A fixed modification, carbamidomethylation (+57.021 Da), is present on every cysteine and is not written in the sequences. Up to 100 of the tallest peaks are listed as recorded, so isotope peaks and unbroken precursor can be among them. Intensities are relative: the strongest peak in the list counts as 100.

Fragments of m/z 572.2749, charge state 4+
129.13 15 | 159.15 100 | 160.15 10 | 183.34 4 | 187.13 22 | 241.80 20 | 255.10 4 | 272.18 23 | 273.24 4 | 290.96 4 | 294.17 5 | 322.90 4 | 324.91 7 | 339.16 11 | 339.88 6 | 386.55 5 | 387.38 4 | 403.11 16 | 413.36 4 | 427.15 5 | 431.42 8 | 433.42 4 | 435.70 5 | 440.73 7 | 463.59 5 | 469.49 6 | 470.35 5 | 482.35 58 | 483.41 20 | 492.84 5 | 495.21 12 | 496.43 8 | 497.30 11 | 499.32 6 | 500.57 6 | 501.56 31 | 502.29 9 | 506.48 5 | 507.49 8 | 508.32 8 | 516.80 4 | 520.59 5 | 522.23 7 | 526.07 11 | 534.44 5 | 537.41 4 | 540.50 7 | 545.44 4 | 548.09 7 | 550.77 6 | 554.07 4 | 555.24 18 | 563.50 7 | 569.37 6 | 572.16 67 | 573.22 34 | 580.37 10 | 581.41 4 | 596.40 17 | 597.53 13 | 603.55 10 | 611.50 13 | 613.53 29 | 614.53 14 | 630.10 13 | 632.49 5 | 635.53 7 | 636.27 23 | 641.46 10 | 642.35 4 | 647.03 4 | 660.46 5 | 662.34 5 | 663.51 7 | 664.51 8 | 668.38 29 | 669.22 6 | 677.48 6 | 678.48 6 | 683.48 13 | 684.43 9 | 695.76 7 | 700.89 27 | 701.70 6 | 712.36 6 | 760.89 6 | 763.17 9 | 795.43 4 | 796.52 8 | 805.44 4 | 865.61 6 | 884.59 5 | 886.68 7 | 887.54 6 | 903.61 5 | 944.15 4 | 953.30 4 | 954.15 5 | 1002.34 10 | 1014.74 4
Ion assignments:
ion	m/z
a2	159.15
b2	187.13
y4²⁺	241.80
y2	272.18
y4	482.35
y4 isotope	483.41
y5	596.40
b12-H3PO4²⁺	613.53
y16³⁺	636.27
y17³⁺ or y18-H3PO4³⁺	668.38
y6	683.48
y18³⁺	700.89
y7	796.52
y8-H3PO4	865.61
y17²⁺	1002.34
Candidate: SVPPVARSS[Phospho]PQHS[Phospho]LSNPLPR
ID confidence: likely, 75%
Other candidates: SVPPVARS[Phospho]SPQHS[Phospho]LSNPLPR - unlikely, 15%; SVPPVARSS[Phospho]PQHSLS[Phospho]NPLPR - unlikely, 5%
The fragments leave the site open.
Source protein: Serine/threonine-protein kinase tousled-like 2 (TLK2, Q86UE8)
Precursor neutral mass: 2285.070 Da

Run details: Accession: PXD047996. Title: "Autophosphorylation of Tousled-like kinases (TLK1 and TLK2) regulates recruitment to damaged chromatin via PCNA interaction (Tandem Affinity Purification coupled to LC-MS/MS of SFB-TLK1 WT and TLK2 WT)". The biological source of the sample is Homo sapiens. Recorded for this sample: strain: HEK293T; material: cell lysate, soluble fraction; genotype: overexpression of SFB-tagged TLK2 wild type; treatment: bait SFB-TLK2; time: 24 hours after transfection; medium: DMEM with 10% fetal bovine serum; extract: tandem affinity purification (streptavidin, S-protein). Instrument | Orbitrap Fusion. Fragment tolerance: 0.5 m/z.